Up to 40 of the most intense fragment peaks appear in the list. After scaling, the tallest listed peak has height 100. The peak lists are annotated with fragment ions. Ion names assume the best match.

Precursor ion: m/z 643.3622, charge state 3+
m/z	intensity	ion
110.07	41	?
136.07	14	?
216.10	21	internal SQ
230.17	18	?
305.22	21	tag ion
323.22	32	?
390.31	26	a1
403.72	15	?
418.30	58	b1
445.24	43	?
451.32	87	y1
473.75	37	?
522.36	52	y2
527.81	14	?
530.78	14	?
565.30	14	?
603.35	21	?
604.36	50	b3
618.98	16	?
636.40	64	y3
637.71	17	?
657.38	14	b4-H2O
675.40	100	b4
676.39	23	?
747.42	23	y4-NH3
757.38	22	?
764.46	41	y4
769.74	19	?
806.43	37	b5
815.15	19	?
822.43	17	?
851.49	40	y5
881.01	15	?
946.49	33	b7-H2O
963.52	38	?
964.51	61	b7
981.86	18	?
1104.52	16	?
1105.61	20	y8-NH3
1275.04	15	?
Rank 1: (+304.21)-LGEAMTGISQNAK(+304.21), probability 0.99
PTMs: a TMTpro tag on the N-terminus and a TMTpro tag on K13
Elemental formula: C70[13C]14H144N18[15N]4O26S
Precursor mass error: -2.4 ppm
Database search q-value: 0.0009
From protein: Talin-1 (TLN1, Q9Y490)
Location: 1403-1415
Species: Homo sapiens
Observed mass: 1927.065 Da
Termini: one end was not made by the enzyme
Order taken from the database: G2-E3, T6-G7

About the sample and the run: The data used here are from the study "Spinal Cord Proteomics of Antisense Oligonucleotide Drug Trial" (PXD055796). The sample material stems from Homo sapiens. Conditions of this sample: run type: fraction series; material: spinal cord tissue; extract: high-pH reversed-phase peptide fraction; fraction: 05. The proteins underwent trypsin digestion. Note that the data were acquired on Orbitrap Astral with HCD fragmentation.